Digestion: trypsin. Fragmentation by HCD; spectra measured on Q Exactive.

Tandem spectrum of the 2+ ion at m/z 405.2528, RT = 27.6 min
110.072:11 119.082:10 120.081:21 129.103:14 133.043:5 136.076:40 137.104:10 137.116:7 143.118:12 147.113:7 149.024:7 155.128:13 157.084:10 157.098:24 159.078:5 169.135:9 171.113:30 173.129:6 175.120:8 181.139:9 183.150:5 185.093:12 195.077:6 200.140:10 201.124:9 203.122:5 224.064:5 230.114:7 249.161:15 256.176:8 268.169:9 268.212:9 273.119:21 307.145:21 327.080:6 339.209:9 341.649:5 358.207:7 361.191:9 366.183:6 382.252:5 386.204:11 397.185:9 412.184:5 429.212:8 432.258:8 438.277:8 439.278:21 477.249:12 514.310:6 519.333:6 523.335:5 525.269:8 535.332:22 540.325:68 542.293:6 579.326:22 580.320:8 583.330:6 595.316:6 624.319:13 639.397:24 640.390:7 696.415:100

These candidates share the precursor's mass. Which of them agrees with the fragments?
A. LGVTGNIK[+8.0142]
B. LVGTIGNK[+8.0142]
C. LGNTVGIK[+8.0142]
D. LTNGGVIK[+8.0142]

Option A.

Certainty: very high, 99%
Fragment annotation:
155.128,y1
268.212,y2
382.252,y3
439.278,y4
540.325,y5
639.397,y6
696.415,y7
171.113,b2
542.293,b6
137.116,y1-H2O
525.269,b6-NH3
143.118,a2
273.119,internal TGN
386.204,internal TGNI